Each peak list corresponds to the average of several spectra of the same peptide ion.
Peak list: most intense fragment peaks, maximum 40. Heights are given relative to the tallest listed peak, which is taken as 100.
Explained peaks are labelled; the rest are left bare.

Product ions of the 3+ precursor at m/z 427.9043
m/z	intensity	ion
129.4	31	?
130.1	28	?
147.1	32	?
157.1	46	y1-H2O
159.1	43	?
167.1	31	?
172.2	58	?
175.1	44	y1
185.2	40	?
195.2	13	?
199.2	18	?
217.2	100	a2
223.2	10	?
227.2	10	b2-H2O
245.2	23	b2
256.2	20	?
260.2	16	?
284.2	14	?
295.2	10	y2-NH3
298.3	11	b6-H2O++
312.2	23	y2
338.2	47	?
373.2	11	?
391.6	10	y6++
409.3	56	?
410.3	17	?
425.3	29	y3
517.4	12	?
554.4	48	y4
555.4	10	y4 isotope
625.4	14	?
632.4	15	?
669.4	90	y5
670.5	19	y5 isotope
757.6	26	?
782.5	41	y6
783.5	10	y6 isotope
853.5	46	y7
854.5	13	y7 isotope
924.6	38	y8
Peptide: MLLAAIDELHR
Match probability: 0.99
Mods: none
Bonds covered: 9 of 10
Order not shown by the fragments: M1-L2

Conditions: This one is from Zea mays. The fragmentation method was HCD. Expect fragment mass errors of up to 0.5 m/z.